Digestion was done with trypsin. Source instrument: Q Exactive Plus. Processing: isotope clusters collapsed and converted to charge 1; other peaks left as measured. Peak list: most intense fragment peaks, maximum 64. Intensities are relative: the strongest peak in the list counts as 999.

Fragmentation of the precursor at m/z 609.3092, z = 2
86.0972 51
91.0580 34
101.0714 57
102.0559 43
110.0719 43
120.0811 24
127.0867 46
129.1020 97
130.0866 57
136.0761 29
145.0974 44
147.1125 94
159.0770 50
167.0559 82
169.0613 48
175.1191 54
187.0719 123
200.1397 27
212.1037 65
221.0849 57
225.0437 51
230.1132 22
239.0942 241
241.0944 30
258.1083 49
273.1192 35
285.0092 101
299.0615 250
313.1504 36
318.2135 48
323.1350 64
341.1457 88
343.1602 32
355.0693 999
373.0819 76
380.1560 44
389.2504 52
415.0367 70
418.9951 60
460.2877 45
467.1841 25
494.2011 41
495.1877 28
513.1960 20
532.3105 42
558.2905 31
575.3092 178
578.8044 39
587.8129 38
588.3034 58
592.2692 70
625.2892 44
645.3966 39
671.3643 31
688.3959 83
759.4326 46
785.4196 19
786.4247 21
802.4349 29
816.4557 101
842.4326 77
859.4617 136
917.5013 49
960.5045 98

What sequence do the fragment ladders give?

Precursor neutral mass is 1216.604 Da (m/z 609.3092, charge state 2+).

The y series goes from the C-terminus, and its starting value is water plus a proton (19.018):
y1 147.1125: +128.0947 = K
y2 318.2135: +171.1010 = K(+43.01)
y3 389.2504: +71.0369 = A
y4 460.2877: +71.0373 = A
y5 575.3092: +115.0215 = D
y6 688.3959: +113.0867 = L/I
y7 802.4349: +114.0390 = N
y8 859.4617: +57.0268 = G
y9 960.5045: +101.0428 = T
What remains between the final y ion and the whole peptide (MH+)? 257.11 = a gap that fits A + W, or E + Q (order open)

The b-ion series, read from the N-terminus, with a start of 1.007 (one proton):
b(n) 187.0719: +186.0646 = a gap that fits W, or A + D, or E + G (order open)
b(n) 258.1083: +71.0364 = A

Putting the steps together: <186.0646>ATGNLDAAK[Carbamyl]K. This is not a full sequence. Leu and Ile weigh the same, so both are written L.

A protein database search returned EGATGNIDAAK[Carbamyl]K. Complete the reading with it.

- EG: calculated 186.064, observed 186.0646
Total: 1216.605 Da calculated, 1216.604 Da from the precursor.

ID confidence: high
Peak labels: 147.11 y1 +K | 318.21 y2 +K[Carbamyl] | 389.25 y3 +A | 460.29 y4 +A | 575.31 y5 +D | 688.40 y6 +I | 802.43 y7 +N | 859.46 y8 +G | 960.50 y9 +T | 187.07 b2 +EG | 258.11 b3 +A | 129.10 y1-18 | 130.09 y1-17 | 558.29 y5-17 | 671.36 y6-17 | 785.42 y7-17 | 842.43 y8-17 | 169.06 b2-18 | 341.15 b4-18 | 513.20 b6-17 | 625.29 b7-18 | 102.06 a1 | 159.08 a2 | 230.11 a3 | 273.12 internal TGN | 343.16 internal NID | 86.10 imm. L/I